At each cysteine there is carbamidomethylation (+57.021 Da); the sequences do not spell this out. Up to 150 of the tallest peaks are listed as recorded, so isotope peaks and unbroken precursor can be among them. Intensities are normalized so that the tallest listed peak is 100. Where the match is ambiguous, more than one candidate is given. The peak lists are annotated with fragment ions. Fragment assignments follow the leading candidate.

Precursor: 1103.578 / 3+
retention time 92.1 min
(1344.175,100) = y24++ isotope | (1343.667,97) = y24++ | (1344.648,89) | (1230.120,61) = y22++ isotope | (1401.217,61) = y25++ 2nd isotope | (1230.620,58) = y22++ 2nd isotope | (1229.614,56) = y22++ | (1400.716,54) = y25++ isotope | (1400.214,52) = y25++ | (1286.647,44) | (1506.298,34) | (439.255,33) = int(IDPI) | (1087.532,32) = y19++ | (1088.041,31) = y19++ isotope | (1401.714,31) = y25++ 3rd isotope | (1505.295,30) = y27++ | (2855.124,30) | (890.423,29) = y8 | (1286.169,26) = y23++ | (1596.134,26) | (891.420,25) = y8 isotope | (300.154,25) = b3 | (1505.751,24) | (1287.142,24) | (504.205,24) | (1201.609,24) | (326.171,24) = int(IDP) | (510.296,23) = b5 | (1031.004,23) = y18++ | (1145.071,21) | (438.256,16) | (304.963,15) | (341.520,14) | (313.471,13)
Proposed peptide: AIDPIIDLGNLLFIDREPIQGDASEGLEER
Match probability: 90%
Next best: n/a
Modified residues: none
Formula: C145H234N38O50
Matched intensity: 69%
Backbone bonds with an ion: 8 of 29
Residues the ladder does not order: A1-D3, P4-I5, G9-L11, F13-D22, A23-R30

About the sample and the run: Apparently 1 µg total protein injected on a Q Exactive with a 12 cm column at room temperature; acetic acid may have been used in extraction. Cleaved with trypsin. The fragmentation method was HCD.